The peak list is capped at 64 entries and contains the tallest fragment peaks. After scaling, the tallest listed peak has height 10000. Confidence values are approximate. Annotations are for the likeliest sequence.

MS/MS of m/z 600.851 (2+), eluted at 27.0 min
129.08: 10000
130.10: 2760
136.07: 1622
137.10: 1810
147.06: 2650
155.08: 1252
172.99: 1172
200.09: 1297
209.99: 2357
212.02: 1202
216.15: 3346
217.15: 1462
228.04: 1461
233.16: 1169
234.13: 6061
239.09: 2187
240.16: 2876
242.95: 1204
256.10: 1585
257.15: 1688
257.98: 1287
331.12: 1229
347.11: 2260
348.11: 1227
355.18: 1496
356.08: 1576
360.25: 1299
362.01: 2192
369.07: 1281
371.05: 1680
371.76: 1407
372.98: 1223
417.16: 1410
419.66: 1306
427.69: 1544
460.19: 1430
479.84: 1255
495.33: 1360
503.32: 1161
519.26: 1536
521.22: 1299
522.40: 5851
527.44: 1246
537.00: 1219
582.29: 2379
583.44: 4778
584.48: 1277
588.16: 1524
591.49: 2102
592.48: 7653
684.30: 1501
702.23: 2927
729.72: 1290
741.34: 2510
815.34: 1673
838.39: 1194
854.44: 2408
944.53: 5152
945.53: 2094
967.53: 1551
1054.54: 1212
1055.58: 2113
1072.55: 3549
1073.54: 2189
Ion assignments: 129.08: y1-H2O | 234.13: y2 | 944.53: y8 | 1072.55: y9 | 702.23: y6 | 240.16: b2-NH3 | 147.06: y1 | 741.34: b6 | 854.44: b7 | 347.11: y3 | 1073.54: y9 isotope | 239.09: b2-H2O | 945.53: y8 isotope | 257.15: b2 | 815.34: y7 | 967.53: b8 | 460.19: y4 | 369.07: b3-NH3 | 537.00: y9++ | 1054.54: b9
Ranked matches:
1. KQEINQLLSK, 99%
Chemical formula: C52H93N15O17; Calculated monoisotopic mass: 1199.6874 Da; Share of listed intensity explained: 41%; Bond coverage: 8 of 9; Protein match: Ribosomal RNA-processing protein 7 (RRP7, P25368); Position in protein: 267-276; Organism: Saccharomyces cerevisiae; Precursor neutral mass: 1199.687 Da

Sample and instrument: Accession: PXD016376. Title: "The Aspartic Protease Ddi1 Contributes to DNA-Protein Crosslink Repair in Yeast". Derived from Saccharomyces cerevisiae. Sample conditions: material: chromatin fraction. Enzyme: trypsin. How were the spectra acquired? On Orbitrap Fusion, using HCD. Fragment m/z values are accurate only to about 0.5.